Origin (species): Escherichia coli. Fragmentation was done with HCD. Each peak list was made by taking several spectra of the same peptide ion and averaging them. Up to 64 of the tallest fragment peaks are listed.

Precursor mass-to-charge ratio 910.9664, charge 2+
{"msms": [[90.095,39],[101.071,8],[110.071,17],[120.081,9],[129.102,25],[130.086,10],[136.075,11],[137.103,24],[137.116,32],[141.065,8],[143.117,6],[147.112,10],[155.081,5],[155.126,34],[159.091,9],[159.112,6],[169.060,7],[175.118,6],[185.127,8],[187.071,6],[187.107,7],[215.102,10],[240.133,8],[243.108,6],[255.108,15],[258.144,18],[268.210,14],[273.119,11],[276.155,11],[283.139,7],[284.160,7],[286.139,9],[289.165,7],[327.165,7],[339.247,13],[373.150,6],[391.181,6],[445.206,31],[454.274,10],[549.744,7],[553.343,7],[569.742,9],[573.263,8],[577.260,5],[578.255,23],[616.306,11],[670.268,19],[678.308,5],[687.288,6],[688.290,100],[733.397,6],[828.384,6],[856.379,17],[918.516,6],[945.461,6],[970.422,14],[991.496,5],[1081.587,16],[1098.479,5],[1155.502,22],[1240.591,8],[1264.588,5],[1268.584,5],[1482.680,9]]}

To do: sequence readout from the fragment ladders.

The precursor has m/z 910.9664 and charge 2+, which gives a neutral mass of 1819.918 Da.

y series, reading in from the C-terminus, initial value water plus a proton (19.018):
y1 155.126: +136.108 = K(+8.01)
y2 268.210: +113.084 = L/I
y3 339.247: +71.037 = A
y4 454.274: +115.027 = D
y5 553.343: +99.069 = V
Gap between the last y ion and the whole peptide (MH+): 1267.58 = a gap of unknown composition

b-ion series, N-terminus onward, starting at 1.007 (a proton):
b 445.206: +444.199 = a gap of unknown composition
b 573.263: +128.057 = Q
b 688.290: +115.027 = D
b 856.379: +168.089 = possibly A + P
b 970.422: +114.043 = N
b 1098.479: +128.057 = Q
b 1155.502: +57.023 = G
b 1268.584: +113.082 = L/I
b 1482.680: +214.096 = possibly D + V
MH+ - H2O - last b ion: 320.23 = a gap of unknown composition

Combined: <444.199>QD<168.089>NQGLVDALK(+8). These steps give only the mass of each gap. Each L may be isoleucine.

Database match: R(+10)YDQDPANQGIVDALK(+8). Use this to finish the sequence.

R(+10)YD weighs 444.200, for the gap of 444.199.
PA weighs 168.090, for the gap of 168.089.
Total: 1819.918 Da calculated, 1819.918 Da from the precursor.

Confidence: very strong
Annotation: imm(Q) (101.071); imm(Y) (136.075); y(1)-H2O (137.116); y(1) (155.126); int. AL (185.127); int. DA (187.071); int. VD-CO (187.107); int. VD (215.102); int. NQ (243.108); y(2) (268.210); int. PAN (283.139); int. VDA (286.139); y(3) (339.247); b(3) (445.206); y(4) (454.274); b(9) 2+ (549.744); y(5) (553.343); b(10)-NH3 2+ (569.742); b(4) (573.263); b(10) 2+ (578.255); b(5) (688.290); a(7) (828.384); b(7) (856.379); b(8) (970.422); b(9) (1098.479); b(10) (1155.502); a(11) (1240.591); b(11) (1268.584); b(13) (1482.680)